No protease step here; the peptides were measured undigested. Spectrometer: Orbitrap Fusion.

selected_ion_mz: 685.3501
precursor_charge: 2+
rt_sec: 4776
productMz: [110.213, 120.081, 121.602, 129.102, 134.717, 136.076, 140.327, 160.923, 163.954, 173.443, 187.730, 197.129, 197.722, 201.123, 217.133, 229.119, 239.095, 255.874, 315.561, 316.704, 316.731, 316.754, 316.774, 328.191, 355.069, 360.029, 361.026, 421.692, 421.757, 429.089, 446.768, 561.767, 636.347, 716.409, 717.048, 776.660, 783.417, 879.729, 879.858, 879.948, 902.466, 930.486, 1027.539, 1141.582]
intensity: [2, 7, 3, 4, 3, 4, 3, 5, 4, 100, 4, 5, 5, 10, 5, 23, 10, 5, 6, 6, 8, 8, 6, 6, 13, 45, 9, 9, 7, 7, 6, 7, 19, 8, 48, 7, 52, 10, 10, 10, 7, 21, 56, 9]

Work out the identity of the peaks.
y5 at 636.347; y6 at 783.417; y7 at 930.486; y8 at 1027.539; y9 at 1141.582; b2 at 229.119; a2 at 201.123; Imm-F at 120.081; Imm-Y at 136.076

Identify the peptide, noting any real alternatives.
VENPFFGQRYI
Est. probability: 99%

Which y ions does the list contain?
y5, y6, y7, y8 and y9.

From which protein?
Protein-arginine deiminase type-2 (PADI2, Q9Y2J8), residues 217 to 227.

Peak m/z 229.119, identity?
m/z 229.119 is identified as b2, representing the first 2 residues (VE), charge 1+.

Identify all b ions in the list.
b2.